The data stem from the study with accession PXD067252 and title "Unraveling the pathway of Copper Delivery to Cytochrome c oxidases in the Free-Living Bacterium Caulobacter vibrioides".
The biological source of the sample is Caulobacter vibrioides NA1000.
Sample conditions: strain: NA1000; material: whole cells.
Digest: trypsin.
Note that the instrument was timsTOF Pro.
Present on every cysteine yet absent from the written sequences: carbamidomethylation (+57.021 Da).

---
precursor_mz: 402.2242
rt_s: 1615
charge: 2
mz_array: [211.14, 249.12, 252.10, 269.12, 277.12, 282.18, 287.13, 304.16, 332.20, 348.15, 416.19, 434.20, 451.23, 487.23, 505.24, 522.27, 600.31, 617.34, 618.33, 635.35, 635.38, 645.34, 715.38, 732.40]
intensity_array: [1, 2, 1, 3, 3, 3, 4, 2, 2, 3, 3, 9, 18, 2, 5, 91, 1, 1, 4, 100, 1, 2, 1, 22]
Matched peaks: 304.16 is y2 +ER, 451.23 is y3 +F, 522.27 is y4 +A, 635.35 is y5 +L, 732.40 is y6 +P, 282.18 is b3 +APL, 287.13 is y2-17, 434.20 is y3-17, 505.24 is y4-17, 617.34 is y5-18, 618.33 is y5-17, 715.38 is y6-17, 211.14 is int PL, 249.12 is int FE-28, 277.12 is int FE, 332.20 is int LAF, 348.15 is int AFE
Shortlist:
* APLAFER, probability 0.99
Modifications: none
Theoretical neutral mass: 802.4337 Da
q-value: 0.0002
Protein match: Acetylornithine aminotransferase 2 (argD2, Q9A652)
Protein positions: 21-27
Precursor neutral mass: 802.434 Da
Residues whose order the peaks leave open: E6-R7